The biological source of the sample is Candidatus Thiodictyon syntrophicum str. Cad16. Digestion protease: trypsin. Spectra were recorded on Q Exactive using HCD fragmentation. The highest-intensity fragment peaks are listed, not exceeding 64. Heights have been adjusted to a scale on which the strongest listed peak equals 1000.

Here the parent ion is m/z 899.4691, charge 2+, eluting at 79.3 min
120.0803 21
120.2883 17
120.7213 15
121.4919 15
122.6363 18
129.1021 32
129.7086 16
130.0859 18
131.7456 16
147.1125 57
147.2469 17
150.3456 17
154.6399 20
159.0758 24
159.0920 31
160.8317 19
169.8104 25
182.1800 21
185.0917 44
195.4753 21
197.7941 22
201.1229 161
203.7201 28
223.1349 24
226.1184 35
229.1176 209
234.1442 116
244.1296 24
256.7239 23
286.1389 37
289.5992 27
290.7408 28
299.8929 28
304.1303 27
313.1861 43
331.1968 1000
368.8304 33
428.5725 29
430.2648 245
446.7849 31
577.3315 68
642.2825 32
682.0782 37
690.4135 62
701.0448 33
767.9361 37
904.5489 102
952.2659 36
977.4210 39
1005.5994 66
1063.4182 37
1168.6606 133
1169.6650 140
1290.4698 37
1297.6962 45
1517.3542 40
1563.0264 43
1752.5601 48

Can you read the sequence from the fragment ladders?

In neutral form, the 2+ precursor at m/z 899.4691 has a mass of 1796.924 Da.

The y ions, taken from the C-terminus, build up from water plus a proton (19.018):
y1 147.1125: +128.0947 = K
y2 234.1442: +87.0317 = S
y3 331.1968: +97.0526 = P
y4 430.2648: +99.0680 = V
y5 577.3315: +147.0667 = F
y6 690.4135: +113.0820 = L/I
y8 904.5489: +214.1354 = possibly L/I + T (order not shown)
y9 1005.5994: +101.0505 = T
y10 1168.6606: +163.0612 = Y
y11 1297.6962: +129.0356 = E
Going from the last y ion to the whole peptide (MH+): 500.23 = unidentified residues

With a proton (1.007) as the starting point, the b ladder from the N-terminus reads:
b2 229.1176: +228.1103 = possibly D + L/I, or E + V, or M + P (order not shown)
b3 286.1389: +57.0213 = G

Across the two ladders, b 286.1389 to the complement of y 1297.6962: 215.10 = possibly N + T, or Q + S (order not shown)

That gives <228.1103>G<215.10>EYT<214.1354>LFVPSK; these steps do not settle the rest. Mass does not tell L from I, so L stands for either.

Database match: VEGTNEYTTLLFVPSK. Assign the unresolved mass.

VE weighs 228.111, for the gap of 228.1103.
TN weighs 215.091, for the gap of 215.10.
TL weighs 214.132, for the gap of 214.1354.
Total: 1796.920 Da calculated, 1796.924 Da from the precursor.

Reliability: very strong, 99%
Marked peaks:
120.0803,immonium F
129.1021,y1-18
130.0859,y1-17
147.1125,y1
159.0758,int. GT
185.0917,int. PS
201.1229,a2
229.1176,b2
234.1442,y2
286.1389,b3
313.1861,y3-18
331.1968,y3
430.2648,y4
577.3315,y5
690.4135,y6
904.5489,y8
977.4210,b9-18
1005.5994,y9
1168.6606,y10
1169.6650,y10 isotope
1297.6962,y11